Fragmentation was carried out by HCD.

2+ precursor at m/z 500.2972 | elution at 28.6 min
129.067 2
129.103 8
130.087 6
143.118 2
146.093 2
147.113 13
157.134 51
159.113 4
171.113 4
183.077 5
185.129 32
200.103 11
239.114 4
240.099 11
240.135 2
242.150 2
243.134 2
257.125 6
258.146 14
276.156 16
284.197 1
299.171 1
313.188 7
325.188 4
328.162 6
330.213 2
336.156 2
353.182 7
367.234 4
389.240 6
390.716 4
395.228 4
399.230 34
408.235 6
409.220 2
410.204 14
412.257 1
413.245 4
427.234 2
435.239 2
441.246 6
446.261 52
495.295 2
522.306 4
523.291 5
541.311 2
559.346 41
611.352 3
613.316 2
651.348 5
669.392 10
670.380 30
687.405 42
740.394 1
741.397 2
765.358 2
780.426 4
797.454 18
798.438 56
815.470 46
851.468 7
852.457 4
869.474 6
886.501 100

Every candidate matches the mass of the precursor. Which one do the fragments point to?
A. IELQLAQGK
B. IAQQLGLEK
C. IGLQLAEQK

Best fit: B

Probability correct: 99%
Peak identities: {"129.10": "y1-H2O+", "130.09": "y1-NH3+", "143.12": "int(LG-CO)", "147.11": "y1+", "157.13": "a2+", "171.11": "int(LG)", "185.13": "b2+", "200.10": "int(AQ)", "242.15": "int(QL)", "243.13": "int(LE)", "257.13": "int(QQ)", "258.15": "y2-H2O+", "276.16": "y2+", "284.20": "int(LGL)", "299.17": "int(QLG)", "313.19": "b3+", "328.16": "int(AQQ)", "389.24": "y3+", "399.23": "y7-H2O++", "408.24": "y7++", "412.26": "int(QLGL)", "427.23": "int(QQLG)", "435.24": "y8-NH3++", "441.25": "b4+", "446.26": "y4+", "559.35": "y5+", "611.35": "b6+", "669.39": "y6-H2O+", "670.38": "y6-NH3+", "687.41": "y6+", "797.45": "y7-H2O+", "798.44": "y7-NH3+", "815.47": "y7+", "869.47": "y8-NH3+", "886.50": "y8+"}